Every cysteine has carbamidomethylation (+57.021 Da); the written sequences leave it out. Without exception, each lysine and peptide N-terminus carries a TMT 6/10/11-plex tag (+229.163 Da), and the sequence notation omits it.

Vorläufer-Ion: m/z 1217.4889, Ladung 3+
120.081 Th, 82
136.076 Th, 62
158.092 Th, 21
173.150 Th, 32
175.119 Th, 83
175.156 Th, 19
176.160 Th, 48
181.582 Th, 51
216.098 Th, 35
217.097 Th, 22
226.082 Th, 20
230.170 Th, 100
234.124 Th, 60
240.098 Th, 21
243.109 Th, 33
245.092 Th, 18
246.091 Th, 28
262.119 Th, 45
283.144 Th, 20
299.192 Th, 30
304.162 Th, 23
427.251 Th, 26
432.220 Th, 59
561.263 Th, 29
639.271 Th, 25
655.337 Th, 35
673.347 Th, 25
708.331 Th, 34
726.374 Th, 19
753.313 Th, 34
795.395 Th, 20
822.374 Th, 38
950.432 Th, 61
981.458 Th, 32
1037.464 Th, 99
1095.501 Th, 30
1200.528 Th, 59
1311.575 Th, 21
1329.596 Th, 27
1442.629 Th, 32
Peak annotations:
* 175.12 = y1
* 304.16 = y2
* 432.22 = y3
* 561.26 = y4
* 708.33 = y5
* 822.37 = y6
* 950.43 = y8
* 1037.46 = y9
* 1200.53 = y10
* 1442.63 = y12
* 639.27 = b3
* 753.31 = b4
* 158.09 = y1-NH3
* 427.25 = b2-H3PO4
* 655.34 = b4-H3PO4
* 726.37 = b5-H3PO4
* 216.10 = int. SQ
* 234.12 = int. NF-CO
* 243.11 = int. QN
* 246.09 = int. MN
* 262.12 = int. NF
* 120.08 = Imm-F
* 136.08 = Imm-Y
* 230.17 = whole tag
Proposed sequence: S[Phospho]QNNAS[Phospho]GENFSQMNFYNQYSGANFEQER
Chance of being right: 60%
Not ruled out: S[Phospho]QNNASGENFSQMNFY[Phospho]NQYSGANFEQER (prob. 25%); S[Phospho]QNNASGENFS[Phospho]QMNFYNQYSGANFEQER (prob. 15%)
Positional isomers that this scan does not fully resolve.
Species: Plasmodium falciparum

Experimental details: Organism of origin: Plasmodium falciparum 3D7. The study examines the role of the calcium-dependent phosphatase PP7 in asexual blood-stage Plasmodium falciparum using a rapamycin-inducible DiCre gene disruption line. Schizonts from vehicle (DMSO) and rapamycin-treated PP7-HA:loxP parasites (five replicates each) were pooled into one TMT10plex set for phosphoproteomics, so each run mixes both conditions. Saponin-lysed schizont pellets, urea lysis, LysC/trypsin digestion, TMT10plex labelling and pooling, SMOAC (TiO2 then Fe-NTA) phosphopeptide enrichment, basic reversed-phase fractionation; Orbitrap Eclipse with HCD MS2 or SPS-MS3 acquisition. Recorded for this sample: strain: 3D7 DiCre PP7-HA:loxP; material: schizonts (saponin-lysed parasite pellet); medium: RPMI 1640 with Albumax II in human erythrocytes; extract: SMOAC phosphopeptide enrichment, basic reversed-phase fractionation; tmt channels: vehicle (DMSO) vs rapamycin-induced PP7 disruption, 5 each; fraction: fraction 4. Digestion: trypsin. Instrument and fragmentation method: Orbitrap Eclipse, HCD.